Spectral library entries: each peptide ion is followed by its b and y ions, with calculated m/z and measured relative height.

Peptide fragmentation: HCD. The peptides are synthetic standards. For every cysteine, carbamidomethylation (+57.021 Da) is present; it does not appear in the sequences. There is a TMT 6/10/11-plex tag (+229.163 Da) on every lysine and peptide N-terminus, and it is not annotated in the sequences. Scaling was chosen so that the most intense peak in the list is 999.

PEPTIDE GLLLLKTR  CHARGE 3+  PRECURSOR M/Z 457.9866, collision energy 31
	moz = 175.12, height = 999, id = y1
	moz = 548.90, height = 789, id = b6 2+
	moz = 599.42, height = 579, id = b7 2+
	moz = 513.36, height = 559, id = b3
	moz = 626.44, height = 450, id = b4
	moz = 739.53, height = 240, id = b5
	moz = 400.28, height = 220, id = b2
	moz = 276.17, height = 90, id = y2
	moz = 430.30, height = 70, id = y5 2+
	moz = 287.19, height = 60, id = b1
	moz = 317.22, height = 60, id = y3 2+
	moz = 486.84, height = 60, id = y6 2+
	moz = 633.42, height = 60, id = y3
	moz = 373.76, height = 50, id = y4 2+
	moz = 543.38, height = 50, id = y7 2+
	moz = 746.51, height = 50, id = y4
	moz = 859.59, height = 30, id = y5
	moz = 972.68, height = 30, id = y6

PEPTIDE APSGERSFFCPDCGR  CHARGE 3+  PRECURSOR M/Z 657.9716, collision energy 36
	moz = 392.17, height = 999, id = y3
	moz = 790.87, height = 759, id = b12 2+
	moz = 836.35, height = 430, id = y14 2+
	moz = 301.21, height = 390, id = b1
	moz = 604.25, height = 290, id = y5
	moz = 175.12, height = 250, id = y1
	moz = 764.28, height = 250, id = y6
	moz = 604.82, height = 230, id = b9 2+
	moz = 684.83, height = 230, id = b10 2+
	moz = 911.35, height = 190, id = y7
	moz = 1145.45, height = 190, id = y9
	moz = 671.36, height = 160, id = b5
	moz = 414.23, height = 120, id = b6 2+
	moz = 651.28, height = 120, id = y10 2+
	moz = 542.31, height = 100, id = b4
	moz = 1058.42, height = 90, id = y8
	moz = 507.20, height = 60, id = y4
	moz = 302.63, height = 50, id = y5 2+
	moz = 232.14, height = 40, id = y2
	moz = 457.75, height = 40, id = b7 2+
	moz = 531.28, height = 40, id = b8 2+
	moz = 485.29, height = 30, id = b3
	moz = 787.83, height = 30, id = y13 2+
	moz = 382.64, height = 20, id = y6 2+

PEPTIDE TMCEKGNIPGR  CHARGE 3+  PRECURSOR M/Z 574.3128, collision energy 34
	moz = 696.87, height = 999, id = b8 2+
	moz = 640.33, height = 960, id = b7 2+
	moz = 175.12, height = 538, id = y1
	moz = 773.91, height = 500, id = b10 2+
	moz = 485.80, height = 384, id = y7 2+
	moz = 329.19, height = 346, id = y3
	moz = 695.86, height = 307, id = y10 2+
	moz = 554.80, height = 192, id = b5 2+
	moz = 583.31, height = 192, id = b6 2+
	moz = 331.22, height = 154, id = b1
	moz = 630.34, height = 154, id = y9 2+
	moz = 751.33, height = 154, id = b4
	moz = 442.28, height = 77, id = y4
	moz = 462.26, height = 77, id = b2
	moz = 550.32, height = 77, id = y8 2+
	moz = 613.34, height = 77, id = y6
	moz = 232.14, height = 38, id = y2

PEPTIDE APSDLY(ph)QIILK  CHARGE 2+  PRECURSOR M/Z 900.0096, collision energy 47
	moz = 301.21, height = 999, id = b1
	moz = 600.32, height = 769, id = b4
	moz = 376.28, height = 699, id = y1
	moz = 489.36, height = 450, id = y2
	moz = 602.44, height = 220, id = y3
	moz = 713.40, height = 200, id = b5
	moz = 956.43, height = 100, id = b6
	moz = 715.53, height = 80, id = y4
	moz = 1084.49, height = 80, id = b7
	moz = 485.29, height = 70, id = b3
	moz = 398.26, height = 60, id = b2
	moz = 843.59, height = 30, id = y5
	moz = 1197.58, height = 20, id = b8
	moz = 1086.62, height = 10, id = y6

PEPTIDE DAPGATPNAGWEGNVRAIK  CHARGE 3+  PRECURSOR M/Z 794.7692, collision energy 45
	moz = 345.20, height = 999, id = b1
	moz = 376.28, height = 380, id = y1
	moz = 416.23, height = 380, id = b2
	moz = 641.35, height = 260, id = b5
	moz = 570.31, height = 220, id = b4
	moz = 742.39, height = 210, id = b6
	moz = 560.40, height = 160, id = y3
	moz = 489.36, height = 120, id = y2
	moz = 493.82, height = 90, id = y7 2+
	moz = 1640.91, height = 90, id = y13
	moz = 820.96, height = 80, id = y13 2+
	moz = 986.63, height = 80, id = y7
	moz = 1358.77, height = 70, id = y10
	moz = 1081.55, height = 60, id = b10
	moz = 513.29, height = 50, id = b3
	moz = 715.41, height = 50, id = y11 2+
	moz = 953.49, height = 40, id = b8
	moz = 1115.67, height = 40, id = y8
	moz = 772.43, height = 30, id = y12 2+
	moz = 1429.81, height = 30, id = y11
	moz = 1543.85, height = 30, id = y12
	moz = 408.29, height = 20, id = y5 2+
	moz = 465.31, height = 20, id = y6 2+
	moz = 679.89, height = 20, id = y10 2+
	moz = 716.50, height = 20, id = y4
	moz = 984.04, height = 20, id = y17 2+
	moz = 1024.53, height = 20, id = b9
	moz = 1267.63, height = 20, id = b11
	moz = 1301.75, height = 20, id = y9
	moz = 358.75, height = 10, id = y4 2+
	moz = 651.38, height = 10, id = y9 2+
	moz = 815.57, height = 10, id = y5

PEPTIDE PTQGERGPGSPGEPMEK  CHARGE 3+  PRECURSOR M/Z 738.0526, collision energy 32
	moz = 733.41, height = 999, id = y4
	moz = 376.28, height = 719, id = y1
	moz = 505.32, height = 340, id = y2
	moz = 1016.53, height = 330, id = y7
	moz = 740.37, height = 260, id = b13 2+
	moz = 636.36, height = 220, id = y3
	moz = 742.39, height = 220, id = b5
	moz = 1479.74, height = 160, id = b13
	moz = 556.33, height = 130, id = b3
	moz = 862.45, height = 130, id = y5
	moz = 449.75, height = 120, id = b6 2+
	moz = 613.35, height = 120, id = b4
	moz = 788.90, height = 120, id = b14 2+
	moz = 918.94, height = 120, id = b16 2+
	moz = 1314.66, height = 110, id = y11
	moz = 367.21, height = 100, id = y4 2+
	moz = 428.27, height = 100, id = b2
	moz = 735.88, height = 100, id = y12 2+
	moz = 675.85, height = 90, id = b12 2+
	moz = 854.42, height = 90, id = b15 2+
	moz = 598.81, height = 70, id = b10 2+
	moz = 898.49, height = 70, id = b6
	moz = 1103.56, height = 70, id = y8
	moz = 1196.62, height = 70, id = b10
	moz = 508.77, height = 60, id = y7 2+
	moz = 1257.63, height = 60, id = y10
	moz = 478.26, height = 50, id = b7 2+
	moz = 555.30, height = 50, id = b9 2+
	moz = 943.47, height = 50, id = y16 2+
	moz = 647.34, height = 40, id = b11 2+
	moz = 828.91, height = 40, id = y14 2+

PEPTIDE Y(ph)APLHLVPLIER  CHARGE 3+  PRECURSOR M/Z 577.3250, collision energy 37
	moz = 446.22, height = 999, id = b5 2+
	moz = 627.38, height = 949, id = y5
	moz = 754.37, height = 899, id = b4
	moz = 839.53, height = 350, id = y7
	moz = 726.45, height = 310, id = y6
	moz = 544.24, height = 270, id = b2
	moz = 175.12, height = 180, id = y1
	moz = 502.76, height = 180, id = b6 2+
	moz = 552.30, height = 90, id = b7 2+
	moz = 641.29, height = 90, id = b3
	moz = 473.20, height = 60, id = b1
	moz = 976.59, height = 60, id = y8
	moz = 629.39, height = 50, id = y11 2+
	moz = 891.43, height = 50, id = b5
	moz = 314.19, height = 40, id = y5 2+
	moz = 530.33, height = 40, id = y4
	moz = 417.25, height = 30, id = y3
	moz = 304.16, height = 20, id = y2
	moz = 657.36, height = 10, id = b9 2+

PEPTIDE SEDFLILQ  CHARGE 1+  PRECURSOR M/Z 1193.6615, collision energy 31
	moz = 821.42, height = 999, id = b5
	moz = 934.51, height = 819, id = b6
	moz = 708.34, height = 500, id = b4
	moz = 561.27, height = 480, id = b3
	moz = 1047.59, height = 320, id = b7
	moz = 446.24, height = 70, id = b2
	moz = 317.20, height = 30, id = b1
	moz = 147.08, height = 20, id = y1
	moz = 260.16, height = 20, id = y2

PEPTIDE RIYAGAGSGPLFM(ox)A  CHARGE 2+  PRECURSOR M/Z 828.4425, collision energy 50
	moz = 386.27, height = 999, id = b1
	moz = 459.77, height = 999, id = b7 2+
	moz = 1062.59, height = 666, id = b9
	moz = 503.29, height = 597, id = b8 2+
	moz = 531.80, height = 472, id = b9 2+
	moz = 918.54, height = 375, id = b7
	moz = 237.09, height = 361, id = y2
	moz = 790.48, height = 305, id = b5
	moz = 1005.57, height = 305, id = b8
	moz = 861.51, height = 250, id = b6
	moz = 662.42, height = 194, id = b3
	moz = 733.46, height = 125, id = b4
	moz = 499.36, height = 111, id = b2

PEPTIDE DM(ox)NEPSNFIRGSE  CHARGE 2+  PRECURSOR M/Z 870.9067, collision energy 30
	moz = 1006.50, height = 999, id = y9
	moz = 345.20, height = 779, id = b1
	moz = 735.32, height = 639, id = b4
	moz = 725.35, height = 410, id = b10 2+
	moz = 448.22, height = 150, id = y4
	moz = 797.38, height = 140, id = b12 2+
	moz = 1249.58, height = 130, id = y11
	moz = 1033.45, height = 120, id = b7
	moz = 561.30, height = 100, id = y5
	moz = 708.37, height = 100, id = y6
	moz = 1135.54, height = 100, id = y10
	moz = 1396.62, height = 100, id = y12
	moz = 606.28, height = 90, id = b3
	moz = 822.41, height = 90, id = y7
	moz = 1180.51, height = 90, id = b8
	moz = 492.23, height = 80, id = b2
	moz = 148.06, height = 60, id = y1
	moz = 753.86, height = 60, id = b11 2+
	moz = 235.09, height = 50, id = y2
	moz = 919.40, height = 50, id = b6
	moz = 292.11, height = 40, id = y3
	moz = 832.37, height = 40, id = b5
	moz = 909.44, height = 40, id = y8
	moz = 1293.60, height = 40, id = b9

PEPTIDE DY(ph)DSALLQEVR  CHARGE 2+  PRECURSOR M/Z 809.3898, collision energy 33
	moz = 274.19, height = 999, id = y2
	moz = 175.12, height = 819, id = y1
	moz = 703.25, height = 799, id = b3
	moz = 915.53, height = 649, id = y8
	moz = 974.41, height = 519, id = b6
	moz = 861.32, height = 390, id = b5
	moz = 345.20, height = 330, id = b1
	moz = 1087.49, height = 260, id = b7
	moz = 644.37, height = 250, id = y5
	moz = 531.29, height = 230, id = y4
	moz = 1344.59, height = 160, id = b9
	moz = 1443.66, height = 160, id = b10
	moz = 403.23, height = 150, id = y3
	moz = 790.29, height = 110, id = b4
	moz = 828.49, height = 110, id = y7
	moz = 1215.55, height = 110, id = b8
	moz = 1273.58, height = 110, id = y10
	moz = 757.46, height = 90, id = y6
	moz = 588.23, height = 80, id = b2
	moz = 1030.55, height = 70, id = y9

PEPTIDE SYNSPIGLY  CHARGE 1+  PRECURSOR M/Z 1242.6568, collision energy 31
	moz = 681.34, height = 999, id = b4
	moz = 948.50, height = 749, id = b7
	moz = 594.31, height = 599, id = b3
	moz = 1061.58, height = 539, id = b8
	moz = 891.48, height = 460, id = b6
	moz = 480.27, height = 200, id = b2
	moz = 317.20, height = 160, id = b1
	moz = 562.32, height = 130, id = y5
	moz = 778.39, height = 100, id = b5
	moz = 649.36, height = 40, id = y6

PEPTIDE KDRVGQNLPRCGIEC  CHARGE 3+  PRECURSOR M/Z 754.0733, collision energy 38
	moz = 685.42, height = 999, id = b8 2+
	moz = 179.05, height = 909, id = y1
	moz = 779.88, height = 709, id = y13 2+
	moz = 628.88, height = 619, id = b7 2+
	moz = 351.73, height = 579, id = b2 2+
	moz = 891.38, height = 430, id = y7
	moz = 702.46, height = 420, id = b2
	moz = 429.78, height = 250, id = b3 2+
	moz = 1004.47, height = 160, id = y8
	moz = 1303.59, height = 150, id = y11
	moz = 587.43, height = 140, id = b1
	moz = 571.86, height = 120, id = b6 2+
	moz = 1402.66, height = 110, id = y12
	moz = 733.95, height = 100, id = b9 2+
	moz = 308.09, height = 80, id = y2

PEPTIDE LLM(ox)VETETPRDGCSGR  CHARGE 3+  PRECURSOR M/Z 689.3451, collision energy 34
	moz = 503.23, height = 999, id = y9 2+
	moz = 618.28, height = 939, id = y11 2+
	moz = 536.22, height = 559, id = y5
	moz = 343.25, height = 390, id = b1
	moz = 456.34, height = 350, id = b2
	moz = 175.12, height = 230, id = y1
	moz = 452.71, height = 210, id = y8 2+
	moz = 603.37, height = 210, id = b3
	moz = 765.91, height = 160, id = b11 2+
	moz = 651.25, height = 130, id = y6
	moz = 732.33, height = 130, id = y13 2+
	moz = 862.39, height = 130, id = y15 2+
	moz = 831.48, height = 110, id = b5
	moz = 702.44, height = 100, id = b4
	moz = 1061.58, height = 90, id = b7
	moz = 682.80, height = 80, id = y12 2+
	moz = 946.46, height = 80, id = b15 2+
	moz = 567.75, height = 70, id = y10 2+
	moz = 932.53, height = 50, id = b6
	moz = 319.17, height = 40, id = y3
	moz = 232.14, height = 30, id = y2
	moz = 708.39, height = 30, id = b10 2+
	moz = 805.85, height = 30, id = y14 2+